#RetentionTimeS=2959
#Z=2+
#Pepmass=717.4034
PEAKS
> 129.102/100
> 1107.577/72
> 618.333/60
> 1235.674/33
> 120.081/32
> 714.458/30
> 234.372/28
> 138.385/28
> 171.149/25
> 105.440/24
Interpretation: VVKDDYEIALLR, 90%
PTMs: none
Elemental formula: C65H108N16O20
Bond coverage: 3 of 11
Precursor neutral mass: 1432.792 Da
What each peak is: a(2) = 171.149; y(10) 2+ = 618.333; y(6) = 714.458; y(9) = 1107.577; y(10) = 1235.674

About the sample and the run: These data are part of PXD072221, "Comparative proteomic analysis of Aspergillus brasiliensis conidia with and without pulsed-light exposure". Derived from Aspergillus brasiliensis CBS 101740. The sample: strain: CBS 101740; material: conidia; treatment: pulsed light; dose: 1.24 J/cm2. The sample was digested using trypsin. MS/MS acquired on Q Exactive HF.